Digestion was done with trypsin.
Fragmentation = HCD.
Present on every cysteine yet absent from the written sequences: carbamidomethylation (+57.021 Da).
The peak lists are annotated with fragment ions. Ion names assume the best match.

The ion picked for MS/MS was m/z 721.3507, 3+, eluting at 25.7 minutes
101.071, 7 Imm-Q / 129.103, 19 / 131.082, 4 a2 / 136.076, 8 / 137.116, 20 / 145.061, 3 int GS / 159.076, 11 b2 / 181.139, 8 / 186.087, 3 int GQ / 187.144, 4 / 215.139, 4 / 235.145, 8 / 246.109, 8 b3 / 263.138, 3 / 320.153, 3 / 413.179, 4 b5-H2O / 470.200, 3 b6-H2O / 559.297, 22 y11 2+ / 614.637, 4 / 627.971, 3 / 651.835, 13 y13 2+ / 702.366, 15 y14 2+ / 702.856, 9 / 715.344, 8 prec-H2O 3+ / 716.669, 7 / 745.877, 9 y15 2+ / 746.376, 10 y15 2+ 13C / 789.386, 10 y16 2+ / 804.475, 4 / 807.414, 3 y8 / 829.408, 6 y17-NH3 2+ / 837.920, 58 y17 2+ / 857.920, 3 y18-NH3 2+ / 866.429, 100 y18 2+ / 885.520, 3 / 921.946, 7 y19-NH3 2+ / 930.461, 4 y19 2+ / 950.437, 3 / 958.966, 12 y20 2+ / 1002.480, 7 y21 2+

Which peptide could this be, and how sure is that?
TGSGQGPSSTGQPGRGFQSGVGR
Posterior probability: 0.99

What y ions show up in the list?
y8, y11, y13, y14, y15, y16, y17, y18, y19, y20 and y21.